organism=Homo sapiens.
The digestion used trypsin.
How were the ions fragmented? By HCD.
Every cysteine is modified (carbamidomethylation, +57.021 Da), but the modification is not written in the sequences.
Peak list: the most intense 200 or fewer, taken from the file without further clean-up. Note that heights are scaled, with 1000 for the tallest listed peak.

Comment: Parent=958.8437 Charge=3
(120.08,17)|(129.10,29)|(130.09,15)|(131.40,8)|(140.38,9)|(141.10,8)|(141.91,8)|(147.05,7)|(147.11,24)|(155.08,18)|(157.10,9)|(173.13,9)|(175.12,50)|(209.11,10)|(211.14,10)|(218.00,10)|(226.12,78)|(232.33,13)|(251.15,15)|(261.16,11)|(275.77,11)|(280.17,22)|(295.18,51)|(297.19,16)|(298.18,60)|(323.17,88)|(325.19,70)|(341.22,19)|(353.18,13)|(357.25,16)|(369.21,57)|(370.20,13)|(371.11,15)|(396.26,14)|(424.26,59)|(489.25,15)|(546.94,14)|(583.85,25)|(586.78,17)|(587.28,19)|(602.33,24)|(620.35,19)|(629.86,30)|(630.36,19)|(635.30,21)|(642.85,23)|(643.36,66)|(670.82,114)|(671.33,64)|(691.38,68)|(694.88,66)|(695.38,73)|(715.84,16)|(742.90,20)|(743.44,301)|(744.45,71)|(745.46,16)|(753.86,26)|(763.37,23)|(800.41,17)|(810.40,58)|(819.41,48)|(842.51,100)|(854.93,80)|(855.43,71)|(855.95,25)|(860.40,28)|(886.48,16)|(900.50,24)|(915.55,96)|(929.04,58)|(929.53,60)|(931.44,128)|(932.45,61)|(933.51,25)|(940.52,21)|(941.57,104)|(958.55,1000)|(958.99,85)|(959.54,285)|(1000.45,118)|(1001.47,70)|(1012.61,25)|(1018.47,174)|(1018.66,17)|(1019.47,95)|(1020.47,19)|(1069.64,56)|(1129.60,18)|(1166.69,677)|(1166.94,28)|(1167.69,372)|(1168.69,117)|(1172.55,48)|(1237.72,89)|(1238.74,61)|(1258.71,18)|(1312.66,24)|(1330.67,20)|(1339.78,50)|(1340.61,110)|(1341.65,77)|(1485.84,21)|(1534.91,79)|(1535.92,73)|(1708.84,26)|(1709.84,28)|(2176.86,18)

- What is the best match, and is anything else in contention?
  HLHSGQEAASPGPAPSLAPGAVVPTSVIAR - almost certain, 99%

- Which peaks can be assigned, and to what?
  175.12 y1+ | 743.44 y7+ | 842.51 y8+ | 941.57 y9+ | 1012.61 y10+ | 1069.64 y11+ | 1166.69 y12+ | 583.85 y12++ | 1237.72 y13+ | 1534.91 y16+ | 929.04 y20++ | 251.15 b2+ | 860.40 b8+ | 931.44 b9+ | 1018.47 b10+ | 1172.55 b12+ | 586.78 b12++ | 635.30 b13++ | 1340.61 b14+ | 670.82 b14++ | 819.41 b17++ | 1708.84 b18+ | 854.93 b18++ | 370.20 b3-H2O+ | 1000.45 b10-H2O+ | 753.86 b16-H2O++ | 810.40 b17-H2O++ | 155.08 int. PG | 226.12 int. GPA | 280.17 int. PSL-H2O | 298.18 int. PSL | 323.17 int. PGPA | 325.19 int. PGAV | 353.18 int. PAPS | 369.21 int. APSL | 424.26 int. PGAVV | 587.28 b12++ 13C | 855.43 b18++ 13C | 932.45 b9+ 13C | 1019.47 b10+ 13C | 1167.69 y12+ 13C | 1168.69 y12+ 13C2 | 1535.92 y16+ 13C | 1709.84 b18+ 13C

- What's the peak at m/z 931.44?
  The peak at m/z 931.44 is assigned to b9+, which represents the first 9 residues (HLHSGQEAA), charge 1+.

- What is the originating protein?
  Tight junction-associated protein 1 (TJAP1, Q5JTD0), residues 205 to 234.